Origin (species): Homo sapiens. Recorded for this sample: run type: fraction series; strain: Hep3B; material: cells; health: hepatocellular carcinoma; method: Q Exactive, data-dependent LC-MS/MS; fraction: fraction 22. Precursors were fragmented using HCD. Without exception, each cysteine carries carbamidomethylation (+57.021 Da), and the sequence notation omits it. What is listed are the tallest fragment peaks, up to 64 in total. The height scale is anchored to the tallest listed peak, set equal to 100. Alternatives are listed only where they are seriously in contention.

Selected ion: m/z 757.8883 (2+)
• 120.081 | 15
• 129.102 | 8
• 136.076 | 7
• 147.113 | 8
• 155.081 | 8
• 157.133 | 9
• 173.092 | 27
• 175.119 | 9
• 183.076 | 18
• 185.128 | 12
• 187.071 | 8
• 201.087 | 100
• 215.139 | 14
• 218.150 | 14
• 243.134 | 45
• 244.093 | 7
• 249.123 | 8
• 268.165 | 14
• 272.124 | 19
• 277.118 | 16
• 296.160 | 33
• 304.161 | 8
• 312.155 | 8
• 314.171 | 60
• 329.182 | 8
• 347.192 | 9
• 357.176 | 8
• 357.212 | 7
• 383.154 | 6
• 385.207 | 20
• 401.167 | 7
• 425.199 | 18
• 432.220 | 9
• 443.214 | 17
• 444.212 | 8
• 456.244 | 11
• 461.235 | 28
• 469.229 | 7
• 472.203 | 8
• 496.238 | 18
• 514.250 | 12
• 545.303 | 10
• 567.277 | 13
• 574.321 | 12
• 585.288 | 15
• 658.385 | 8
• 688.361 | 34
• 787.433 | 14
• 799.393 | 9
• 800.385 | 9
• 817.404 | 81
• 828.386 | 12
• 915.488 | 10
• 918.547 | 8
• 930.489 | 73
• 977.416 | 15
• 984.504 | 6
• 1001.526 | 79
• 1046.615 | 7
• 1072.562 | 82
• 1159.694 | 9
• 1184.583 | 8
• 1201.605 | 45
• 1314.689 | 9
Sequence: EALEAAIENLNEAK
Probability: 0.99
Chemical formula: C64H107N17O25; Monoisotopic mass: 1513.7624 Da; Precursor error: -0.2 ppm; Explained intensity: 80%; Bond coverage: 12 of 13; Protein's organism: Homo sapiens; Measured neutral mass: 1513.762 Da; Residues the ladder does not order: E1-A2
Fragment annotation:
147.113 y(1)
218.150 y(2)
347.192 y(3)
461.235 y(4)
574.321 y(5)
688.361 y(6)
817.404 y(7)
930.489 y(8)
1001.526 y(9)
1072.562 y(10)
1201.605 y(11)
1314.689 y(12)
201.087 b(2)
314.171 b(3)
443.214 b(4)
514.250 b(5)
585.288 b(6)
129.102 y(1)-H2O
329.182 y(3)-H2O
444.212 y(4)-NH3
799.393 y(7)-H2O
800.385 y(7)-NH3
984.504 y(9)-NH3
1184.583 y(11)-NH3
183.076 b(2)-H2O
296.160 b(3)-H2O
425.199 b(4)-H2O
496.238 b(5)-H2O
567.277 b(6)-H2O
173.092 a(2)
157.133 internal AL-CO
185.128 internal AL
215.139 internal LE-CO
243.134 internal LE
244.093 internal EN
272.124 internal EAA
357.176 internal IEN
385.207 internal ALEA